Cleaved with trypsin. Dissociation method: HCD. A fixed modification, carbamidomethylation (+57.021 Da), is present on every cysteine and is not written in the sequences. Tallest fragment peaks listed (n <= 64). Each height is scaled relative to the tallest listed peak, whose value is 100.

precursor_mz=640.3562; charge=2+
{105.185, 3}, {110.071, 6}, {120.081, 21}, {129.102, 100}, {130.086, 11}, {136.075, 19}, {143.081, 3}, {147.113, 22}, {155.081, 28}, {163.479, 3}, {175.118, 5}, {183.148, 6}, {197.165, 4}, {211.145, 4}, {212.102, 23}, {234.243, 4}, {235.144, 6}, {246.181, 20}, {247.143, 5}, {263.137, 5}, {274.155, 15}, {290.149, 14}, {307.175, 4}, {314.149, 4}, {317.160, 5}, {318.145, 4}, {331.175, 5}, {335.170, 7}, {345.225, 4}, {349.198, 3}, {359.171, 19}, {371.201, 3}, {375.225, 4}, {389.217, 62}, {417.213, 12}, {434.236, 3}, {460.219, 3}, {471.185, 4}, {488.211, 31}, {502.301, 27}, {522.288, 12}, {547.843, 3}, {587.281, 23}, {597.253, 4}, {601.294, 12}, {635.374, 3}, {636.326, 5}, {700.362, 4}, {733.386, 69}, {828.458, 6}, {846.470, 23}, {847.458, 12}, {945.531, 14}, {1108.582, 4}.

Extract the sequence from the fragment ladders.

The precursor's neutral mass is 1278.698 Da, given m/z 640.3562 and charge 2+.

Reading the y ions from the C-terminus, with water plus a proton (19.018) as the start:
y1 147.113: +128.095 = K
y2 246.181: +99.068 = V
y3 375.225: +129.044 = E
y4 522.288: +147.063 = F
y5 636.326: +114.038 = N
y6 733.386: +97.060 = P
y7 846.470: +113.084 = L/I
y8 945.531: +99.061 = V
y9 1108.582: +163.051 = Y
End of the y ladder to MH+: 171.12 = K with the terminal +43.01

Take a proton (1.007) as the start and read the b series from the N-terminus:
b 335.170: +334.163 = a gap of unknown composition
b 434.236: +99.066 = V

Peptide: (+43.01)-KYVLPNFEVK | calculated mass: 1278.697 Da. Caveat: nothing in these steps tells L from I.

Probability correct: 99%
Peaks accounted for: 120.081: imm(F), 129.102: y1-H2O, 130.086: y1-NH3, 136.075: imm(Y), 147.113: y1, 246.181: y2, 307.175: a2, 317.160: b2-H2O, 318.145: b2-NH3, 335.170: b2, 359.171: internal-PNF, 371.201: b6-NH3++, 375.225: y3, 417.213: b3-NH3, 434.236: b3, 488.211: internal-PNFE, 522.288: y4, 587.281: internal-PNFEV, 636.326: y5, 733.386: y6, 828.458: y7-H2O, 846.470: y7, 945.531: y8, 1108.582: y9